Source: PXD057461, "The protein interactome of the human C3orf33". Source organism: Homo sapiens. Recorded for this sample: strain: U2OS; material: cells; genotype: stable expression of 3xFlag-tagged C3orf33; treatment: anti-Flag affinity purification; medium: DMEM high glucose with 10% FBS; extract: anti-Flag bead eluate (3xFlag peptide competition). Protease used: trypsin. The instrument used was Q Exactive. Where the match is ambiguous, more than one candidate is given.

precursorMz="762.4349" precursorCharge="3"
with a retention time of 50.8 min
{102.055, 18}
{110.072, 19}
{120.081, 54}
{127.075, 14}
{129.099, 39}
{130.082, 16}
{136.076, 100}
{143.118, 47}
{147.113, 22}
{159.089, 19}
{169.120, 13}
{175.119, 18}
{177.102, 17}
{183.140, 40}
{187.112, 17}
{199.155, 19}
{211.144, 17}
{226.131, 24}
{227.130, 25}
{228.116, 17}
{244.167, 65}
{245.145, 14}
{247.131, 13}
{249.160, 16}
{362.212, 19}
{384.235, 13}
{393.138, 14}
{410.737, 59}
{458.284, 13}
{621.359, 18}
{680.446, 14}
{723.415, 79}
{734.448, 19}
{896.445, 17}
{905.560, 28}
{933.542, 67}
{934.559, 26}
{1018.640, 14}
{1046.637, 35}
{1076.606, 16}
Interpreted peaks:
y(1): 147.113
y(2): 244.167
y(5): 621.359
y(6): 734.448
y(9): 1076.606
b(3): 384.235
b(6): 723.415
b(6)^2+: 362.212
b(7)^2+: 410.737
b(8): 933.542
b(9): 1046.637
a(1): 143.118
a(8): 905.560
a(9): 1018.640
internal PL: 211.144
internal YND: 393.138
imm(E): 102.055
imm(Y): 136.076
Match: (+57.02)-LGRPLEPILYNDILYTLPK [70%]